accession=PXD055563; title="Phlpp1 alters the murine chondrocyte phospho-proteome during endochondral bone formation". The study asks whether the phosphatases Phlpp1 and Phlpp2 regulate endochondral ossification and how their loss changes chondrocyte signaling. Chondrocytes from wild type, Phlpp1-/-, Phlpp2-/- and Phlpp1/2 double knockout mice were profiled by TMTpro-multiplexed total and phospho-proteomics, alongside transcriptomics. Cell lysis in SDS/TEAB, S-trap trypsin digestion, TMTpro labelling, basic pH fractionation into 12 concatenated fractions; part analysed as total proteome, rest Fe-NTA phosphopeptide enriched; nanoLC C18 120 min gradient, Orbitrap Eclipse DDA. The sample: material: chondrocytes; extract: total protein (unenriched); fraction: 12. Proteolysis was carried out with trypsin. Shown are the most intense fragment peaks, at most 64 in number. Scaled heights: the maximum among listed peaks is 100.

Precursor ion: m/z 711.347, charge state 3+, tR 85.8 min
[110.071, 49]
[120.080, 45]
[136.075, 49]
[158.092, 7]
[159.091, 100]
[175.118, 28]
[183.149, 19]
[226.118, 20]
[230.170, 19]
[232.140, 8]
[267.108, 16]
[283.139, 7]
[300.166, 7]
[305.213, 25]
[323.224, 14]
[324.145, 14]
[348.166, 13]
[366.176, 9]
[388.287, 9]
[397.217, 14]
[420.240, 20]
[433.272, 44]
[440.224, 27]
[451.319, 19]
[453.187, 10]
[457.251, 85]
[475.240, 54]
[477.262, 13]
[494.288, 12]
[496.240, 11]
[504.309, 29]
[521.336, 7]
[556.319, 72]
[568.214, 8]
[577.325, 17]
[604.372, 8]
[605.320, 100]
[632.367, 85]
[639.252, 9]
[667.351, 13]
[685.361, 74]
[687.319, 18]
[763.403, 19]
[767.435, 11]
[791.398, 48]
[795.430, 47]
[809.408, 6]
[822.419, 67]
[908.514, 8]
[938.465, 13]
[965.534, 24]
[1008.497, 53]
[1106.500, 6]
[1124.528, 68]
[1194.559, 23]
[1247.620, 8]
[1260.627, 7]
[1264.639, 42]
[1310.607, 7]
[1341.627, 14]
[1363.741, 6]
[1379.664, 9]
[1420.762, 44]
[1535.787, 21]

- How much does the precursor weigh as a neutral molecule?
  2131.019 Da, from (m/z − 1.00728) × 3.

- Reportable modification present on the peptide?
  Yes, modified as follows: a TMTpro tag on the N-terminus.

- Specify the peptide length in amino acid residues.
  The peptide is 15 residues long.

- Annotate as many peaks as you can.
  110.07 H immonium; 120.08 F immonium; 158.09 y1-NH3; 159.09 W immonium; 175.12 y1; 226.12 int(PQ); 232.14 y2; 267.11 int(HE); 283.14 int(PQG); 305.21 cleaved tag; 324.15 int(WH); 348.17 int(HEV-H2O); 366.18 int(HEV); 420.24 b1; 440.22 y4-NH3; 453.19 int(WHE); 457.25 y4; 477.26 b2; 496.24 y8-NH3++; 556.32 y5; 568.21 int(DWHE); 577.33 a3; 605.32 b3; 667.35 y6-H2O; 685.36 y6; 763.40 a4; 791.40 b4; 822.42 y7; 938.47 b5; 1008.50 y8; 1106.50 y9-NH3; 1124.53 b7; 1194.56 y10; 1310.61 b8; 1341.63 y11

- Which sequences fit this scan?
  (+304.21)-DGQWFADWHEVPQGR [0.99]

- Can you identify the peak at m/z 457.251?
  m/z 457.251 represents y4, namely the last 4 residues (PQGR), charge 1+.

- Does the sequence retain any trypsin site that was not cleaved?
  None present.

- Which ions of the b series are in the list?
  b1, b2, b3, b4, b5, b7 and b8.

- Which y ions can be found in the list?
  y1, y2, y4, y5, y6, y7, y8, y10 and y11.